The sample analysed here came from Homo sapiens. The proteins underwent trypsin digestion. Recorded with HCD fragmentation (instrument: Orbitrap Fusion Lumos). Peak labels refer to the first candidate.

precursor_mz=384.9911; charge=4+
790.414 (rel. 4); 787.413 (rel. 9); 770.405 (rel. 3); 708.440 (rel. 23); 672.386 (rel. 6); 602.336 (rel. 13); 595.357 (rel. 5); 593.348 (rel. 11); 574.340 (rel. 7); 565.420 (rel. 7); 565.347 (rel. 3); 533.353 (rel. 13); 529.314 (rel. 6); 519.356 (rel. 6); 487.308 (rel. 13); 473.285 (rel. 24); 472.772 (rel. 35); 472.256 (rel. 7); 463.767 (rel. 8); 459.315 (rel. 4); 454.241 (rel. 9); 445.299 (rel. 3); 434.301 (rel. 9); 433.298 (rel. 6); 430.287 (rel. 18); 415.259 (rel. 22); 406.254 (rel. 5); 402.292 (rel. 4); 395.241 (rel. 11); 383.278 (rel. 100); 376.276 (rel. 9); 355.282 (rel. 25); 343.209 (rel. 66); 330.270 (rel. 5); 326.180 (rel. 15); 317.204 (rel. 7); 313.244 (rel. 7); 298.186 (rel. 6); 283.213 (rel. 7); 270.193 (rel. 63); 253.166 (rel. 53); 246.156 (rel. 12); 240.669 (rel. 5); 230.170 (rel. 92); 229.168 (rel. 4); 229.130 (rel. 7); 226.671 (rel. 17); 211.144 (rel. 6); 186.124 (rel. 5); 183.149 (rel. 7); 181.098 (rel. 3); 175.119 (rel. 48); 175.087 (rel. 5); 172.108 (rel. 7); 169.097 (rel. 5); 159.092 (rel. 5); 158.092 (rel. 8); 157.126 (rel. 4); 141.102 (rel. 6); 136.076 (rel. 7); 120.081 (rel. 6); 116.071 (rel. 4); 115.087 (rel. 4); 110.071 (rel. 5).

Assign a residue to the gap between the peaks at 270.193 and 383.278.
The residue matching the gap of 113.085 is leucine or isoleucine (L/I), residue mass 113.084.

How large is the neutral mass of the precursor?
M = (m/z − 1.00728) × 4 = 1535.935 Da.

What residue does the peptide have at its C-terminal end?
R = arginine.

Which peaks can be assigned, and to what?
{"175.119": "y_1", "246.156": "y_2", "343.209": "y_3", "172.108": "y_3++", "472.256": "y_4", "415.259": "y_5++", "472.772": "y_6++", "529.314": "y_7++", "270.193": "b_2", "383.278": "b_3", "240.669": "b_4++", "708.440": "b_6", "533.353": "b_7++", "158.092": "y_1-NH3", "229.130": "y_2-NH3", "326.180": "y_3-NH3", "454.241": "y_4-H2O", "406.254": "y_5-H2O++", "463.767": "y_6-H2O++", "253.166": "b_2-NH3", "355.282": "a_3", "141.102": "internal PA-CO", "169.097": "internal PA", "183.149": "internal LP-CO", "211.144": "internal LP", "459.315": "internal K[+229.1629]E-CO", "487.308": "internal K[+229.1629]E", "602.336": "internal DK[+229.1629]E", "230.170": "intact tag"}

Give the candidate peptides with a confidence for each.
LRLPLDK[+229.1629]EPAR, confident